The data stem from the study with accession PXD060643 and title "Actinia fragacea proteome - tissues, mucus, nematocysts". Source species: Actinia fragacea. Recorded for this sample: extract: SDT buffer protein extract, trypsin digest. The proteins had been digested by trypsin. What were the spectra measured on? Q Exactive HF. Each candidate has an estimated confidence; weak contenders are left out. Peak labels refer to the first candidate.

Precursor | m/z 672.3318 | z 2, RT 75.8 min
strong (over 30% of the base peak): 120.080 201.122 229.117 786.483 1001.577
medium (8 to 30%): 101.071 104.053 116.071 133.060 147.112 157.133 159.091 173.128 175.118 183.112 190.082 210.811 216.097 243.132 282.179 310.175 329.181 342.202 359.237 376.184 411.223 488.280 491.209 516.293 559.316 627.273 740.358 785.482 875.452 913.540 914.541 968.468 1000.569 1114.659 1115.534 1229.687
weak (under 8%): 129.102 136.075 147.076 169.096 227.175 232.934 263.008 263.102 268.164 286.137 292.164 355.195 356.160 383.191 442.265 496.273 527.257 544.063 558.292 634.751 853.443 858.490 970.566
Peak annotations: 104.05: Imm-M; 120.08: Imm-F; 129.10: y1-H2O; 136.08: Imm-Y; 147.11: y1; 201.12: a2; 229.12: b2; 292.16: y2-H2O; 310.18: y2; 342.20: internal DII; 376.18: b3; 491.21: b4; 627.27: y5; 740.36: y6; 853.44: y7; 968.47: y8; 1115.53: y9
Match: DIFDIIGMEYK (99%)
PTMs: none
Monoisotopic mass: 1342.6479 Da
Cleavages seen: 7 of 10
Protein match: DNA polymerase (LOC116302550, A0A6P8IMZ5)
Residues: 320-330
Neutral mass: 1342.649 Da
Order not shown by the fragments: D1-I2, G7-E9